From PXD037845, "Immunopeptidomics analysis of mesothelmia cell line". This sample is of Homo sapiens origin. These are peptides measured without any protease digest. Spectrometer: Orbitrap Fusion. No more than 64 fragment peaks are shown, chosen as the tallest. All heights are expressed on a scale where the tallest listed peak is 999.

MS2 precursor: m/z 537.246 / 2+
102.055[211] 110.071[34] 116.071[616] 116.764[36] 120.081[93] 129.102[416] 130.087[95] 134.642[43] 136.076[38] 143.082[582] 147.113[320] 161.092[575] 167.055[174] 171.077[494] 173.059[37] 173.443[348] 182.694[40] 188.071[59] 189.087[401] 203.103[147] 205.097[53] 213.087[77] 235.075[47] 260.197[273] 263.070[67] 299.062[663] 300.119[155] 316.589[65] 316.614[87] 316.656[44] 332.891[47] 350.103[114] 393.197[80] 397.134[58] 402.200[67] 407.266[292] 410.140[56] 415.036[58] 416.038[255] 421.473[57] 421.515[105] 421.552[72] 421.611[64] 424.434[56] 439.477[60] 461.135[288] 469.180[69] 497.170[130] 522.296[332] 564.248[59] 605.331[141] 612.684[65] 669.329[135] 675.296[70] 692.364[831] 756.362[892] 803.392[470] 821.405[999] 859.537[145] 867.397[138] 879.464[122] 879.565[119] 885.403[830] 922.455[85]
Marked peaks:
m/z 147.113: y1 +K
m/z 260.197: y2 +L
m/z 407.266: y3 +F
m/z 522.296: y4 +D
m/z 669.329: y5 +M[Oxidation]
m/z 756.362: y6 +S
m/z 885.403: y7 +E
m/z 189.087: b2 +ST
m/z 129.102: y1-H2O
m/z 130.087: y1-NH3
m/z 605.331: y5-CH4SO
m/z 692.364: y6-CH4SO
m/z 821.405: y7-CH4SO
m/z 867.397: y7-H2O
m/z 922.455: y8-CH4SO
m/z 171.077: b2-H2O
m/z 300.119: b3-H2O
m/z 161.092: a2
m/z 350.103: SM[Oxidation]D internal
m/z 410.140: M[Oxidation]DF internal
m/z 497.170: SM[Oxidation]DF internal
m/z 102.055: imm. E
m/z 120.081: imm. F
Possible peptides:
* STESM[Oxidation]DFLK | 99%
Elemental formula: C45H72N10O18S
Calculated mass: 1072.4747 Da
Share of listed intensity explained: 59%
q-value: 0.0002
Protein: Nardilysin (NRDC, O43847)
Neutral mass: 1072.477 Da
Residues the ladder does not order: S1-T2